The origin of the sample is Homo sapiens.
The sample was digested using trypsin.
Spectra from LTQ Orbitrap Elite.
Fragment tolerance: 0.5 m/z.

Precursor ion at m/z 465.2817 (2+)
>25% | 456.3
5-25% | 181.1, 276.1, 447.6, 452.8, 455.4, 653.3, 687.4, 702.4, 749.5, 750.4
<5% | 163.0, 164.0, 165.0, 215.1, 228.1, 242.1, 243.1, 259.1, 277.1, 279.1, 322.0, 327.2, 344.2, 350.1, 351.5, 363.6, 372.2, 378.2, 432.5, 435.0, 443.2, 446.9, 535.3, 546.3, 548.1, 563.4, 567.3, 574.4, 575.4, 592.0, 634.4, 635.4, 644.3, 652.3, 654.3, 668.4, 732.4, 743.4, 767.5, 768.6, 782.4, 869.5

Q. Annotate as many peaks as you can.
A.
| m/z | ion |
|---|---|
| 181.1 | y1 +R(+6.02) |
| 668.4 | y6 |
| 767.5 | y7 +V |
| 563.4 | b5 |
| 634.4 | b6 +A |
| 749.5 | b7 +D |
| 732.4 | b7-NH3 |
| 456.3 | precursor-H2O++ |
| 635.4 | b6 13C |
| 768.6 | y7 13C |

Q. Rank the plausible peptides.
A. R(+6.02)VTSIADR(+6.02)
ID confidence: 0.99

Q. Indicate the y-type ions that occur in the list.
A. y1, y6 and y7.

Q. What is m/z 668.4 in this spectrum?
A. At m/z 668.4 the ion is y6, which denotes the last 6 residues (TSIADR), charge 1+.